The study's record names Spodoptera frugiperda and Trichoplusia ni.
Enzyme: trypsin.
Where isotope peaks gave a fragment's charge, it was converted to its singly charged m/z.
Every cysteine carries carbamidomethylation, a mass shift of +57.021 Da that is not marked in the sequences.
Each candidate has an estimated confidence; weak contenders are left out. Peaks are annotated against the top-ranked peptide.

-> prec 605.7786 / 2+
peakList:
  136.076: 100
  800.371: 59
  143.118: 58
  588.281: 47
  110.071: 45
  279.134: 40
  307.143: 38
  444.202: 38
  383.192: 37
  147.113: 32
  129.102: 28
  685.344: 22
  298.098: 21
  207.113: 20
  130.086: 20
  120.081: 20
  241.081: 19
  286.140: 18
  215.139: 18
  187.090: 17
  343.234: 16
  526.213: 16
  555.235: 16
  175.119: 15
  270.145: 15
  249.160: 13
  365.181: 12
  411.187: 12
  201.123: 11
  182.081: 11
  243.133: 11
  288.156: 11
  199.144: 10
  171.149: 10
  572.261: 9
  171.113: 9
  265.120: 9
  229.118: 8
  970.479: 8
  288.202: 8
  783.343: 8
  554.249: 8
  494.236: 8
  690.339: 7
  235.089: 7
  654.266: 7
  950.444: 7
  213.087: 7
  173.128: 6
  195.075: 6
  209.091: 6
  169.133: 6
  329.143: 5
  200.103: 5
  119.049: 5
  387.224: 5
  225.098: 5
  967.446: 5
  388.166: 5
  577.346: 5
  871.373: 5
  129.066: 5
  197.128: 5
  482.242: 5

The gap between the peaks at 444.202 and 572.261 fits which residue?
A gap of 128.059 fits glutamine (Q), residue mass 128.059.

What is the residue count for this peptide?
10 residues in total.

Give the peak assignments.
y1+ +K = 147.11; y2+ +C = 307.14; y3+ +H = 444.20; y4+ +Q = 572.26; y5+ +L = 685.34; y6+ +D = 800.37; y8+ +GI = 970.48; b2+ +[-17.0265]-QE = 241.08; b4+ +GI = 411.19; b5+ +D = 526.21; y1-H2O+ = 129.10; y1-NH3+ = 130.09; y4-H2O+ = 554.25; y4-NH3+ = 555.24; y6-NH3+ = 783.34; a2+ = 213.09; a4+ = 383.19; int(GID) = 286.14; int(DLQH) = 494.24; Imm-H = 110.07

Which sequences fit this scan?
[-17.0265]-QEGIDLQHCK
Chance of being right: 99%